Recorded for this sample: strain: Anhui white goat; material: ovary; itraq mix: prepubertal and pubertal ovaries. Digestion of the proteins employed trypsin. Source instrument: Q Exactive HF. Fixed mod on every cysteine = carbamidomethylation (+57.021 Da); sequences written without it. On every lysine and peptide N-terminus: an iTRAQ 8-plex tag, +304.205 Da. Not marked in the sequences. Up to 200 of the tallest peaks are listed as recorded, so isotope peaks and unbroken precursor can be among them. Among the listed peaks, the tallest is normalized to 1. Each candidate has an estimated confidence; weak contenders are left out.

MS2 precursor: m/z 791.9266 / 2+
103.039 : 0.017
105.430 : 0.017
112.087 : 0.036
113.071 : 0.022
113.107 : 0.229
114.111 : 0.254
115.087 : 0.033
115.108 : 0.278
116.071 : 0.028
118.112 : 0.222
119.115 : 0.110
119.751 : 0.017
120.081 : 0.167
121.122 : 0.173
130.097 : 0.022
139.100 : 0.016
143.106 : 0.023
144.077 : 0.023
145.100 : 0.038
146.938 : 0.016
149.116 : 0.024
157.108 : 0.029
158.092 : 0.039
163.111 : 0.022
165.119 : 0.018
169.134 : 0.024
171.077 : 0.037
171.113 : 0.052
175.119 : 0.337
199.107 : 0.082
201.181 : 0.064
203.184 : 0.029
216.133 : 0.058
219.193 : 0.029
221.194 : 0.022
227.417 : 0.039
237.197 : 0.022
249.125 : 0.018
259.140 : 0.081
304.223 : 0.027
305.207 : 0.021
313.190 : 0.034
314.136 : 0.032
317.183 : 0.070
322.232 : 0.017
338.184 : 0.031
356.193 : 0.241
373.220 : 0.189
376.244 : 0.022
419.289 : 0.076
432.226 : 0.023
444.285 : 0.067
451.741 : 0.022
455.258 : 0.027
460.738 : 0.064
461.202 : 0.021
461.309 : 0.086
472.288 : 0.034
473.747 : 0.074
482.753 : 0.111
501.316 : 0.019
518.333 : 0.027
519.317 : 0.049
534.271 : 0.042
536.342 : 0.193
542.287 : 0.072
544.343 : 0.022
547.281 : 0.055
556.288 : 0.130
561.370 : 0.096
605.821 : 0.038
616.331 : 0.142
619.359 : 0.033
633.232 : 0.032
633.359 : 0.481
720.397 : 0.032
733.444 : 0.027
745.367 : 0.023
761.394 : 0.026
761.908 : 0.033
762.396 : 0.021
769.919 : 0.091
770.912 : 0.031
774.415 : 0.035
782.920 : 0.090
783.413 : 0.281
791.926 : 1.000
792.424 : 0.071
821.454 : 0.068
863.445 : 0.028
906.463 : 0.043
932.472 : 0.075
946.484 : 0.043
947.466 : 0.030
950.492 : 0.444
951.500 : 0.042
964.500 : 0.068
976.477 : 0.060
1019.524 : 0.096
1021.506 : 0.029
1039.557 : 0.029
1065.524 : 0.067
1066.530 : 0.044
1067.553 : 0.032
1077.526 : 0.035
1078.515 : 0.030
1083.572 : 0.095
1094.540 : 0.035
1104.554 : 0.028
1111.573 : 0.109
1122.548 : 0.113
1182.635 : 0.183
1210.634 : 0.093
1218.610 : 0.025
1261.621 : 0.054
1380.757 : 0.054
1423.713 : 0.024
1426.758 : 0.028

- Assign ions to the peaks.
  y1 (175.119), y3 (373.220), y4 (472.288), y5 (619.359), y6 (720.397), y7 (821.454), y8 (950.492), y9 (1065.524), y10 (1122.548), b1 (461.309), b2 (518.333), b3 (633.359), b5 (863.445), b5^2+ (432.226), b6 (964.500), b6^2+ (482.753), b7 (1111.573), b7^2+ (556.288), b8 (1210.634), b8^2+ (605.821), y1-H2O (157.108), y1-NH3 (158.092), y2-NH3 (259.140), y3-NH3 (356.193), y4-NH3 (455.258), y8-H2O (932.472), y10-H2O (1104.554), b2-NH3 (501.316), b3-NH3 (616.331), b4-NH3 (745.367), b6-H2O (946.484), b6-NH3 (947.466), b6-H2O^2+ (473.747), b7-NH3 (1094.540), b7-H2O^2+ (547.281), a7 (1083.572), a8 (1182.635), precursor-H2O^2+ (782.920), precursor-NH3^2+ (783.413), precursor^2+ (791.926), PT-CO internal (171.113), PT internal (199.107), TF internal (249.125), imm(R-NH3) (112.087), reporter ion (113.107), reporter ion (114.111), reporter ion (115.108), reporter ion (118.112), reporter ion (119.115), reporter ion (121.122), precursor^2+ iso1 (792.424), y8 iso1 (951.500), y9 iso1 (1066.530)

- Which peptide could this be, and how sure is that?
  1. RGN[+0.9840]ETTFVPTR (confidence 0.99)